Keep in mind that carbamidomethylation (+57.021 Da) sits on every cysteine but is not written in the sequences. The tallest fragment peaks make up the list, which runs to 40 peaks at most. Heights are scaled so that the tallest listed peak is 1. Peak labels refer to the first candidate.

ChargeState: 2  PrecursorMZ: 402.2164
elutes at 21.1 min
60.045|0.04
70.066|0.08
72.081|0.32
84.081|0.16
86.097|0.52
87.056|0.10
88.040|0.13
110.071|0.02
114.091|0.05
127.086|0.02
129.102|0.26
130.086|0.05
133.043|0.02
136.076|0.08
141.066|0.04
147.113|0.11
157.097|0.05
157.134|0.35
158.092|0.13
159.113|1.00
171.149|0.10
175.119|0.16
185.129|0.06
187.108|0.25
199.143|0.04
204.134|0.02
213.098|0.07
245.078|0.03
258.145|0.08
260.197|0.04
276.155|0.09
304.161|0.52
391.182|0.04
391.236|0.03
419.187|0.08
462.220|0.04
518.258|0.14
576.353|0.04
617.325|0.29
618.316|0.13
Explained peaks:
60.045 a(1)+
72.081 imm V
86.097 imm L/I
158.092 y(1)-NH3+
159.113 a(2)+
175.119 y(1)+
187.108 b(2)+
258.145 b(3)+
304.161 y(2)+
617.325 y(5)+
Suggested sequence: SVAEIER 0.75
Neutral mass: 802.418 Da

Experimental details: Biological source: Dreissena polymorpha. Digestion of the proteins employed trypsin. Mass spectrometer used: Q Exactive HF.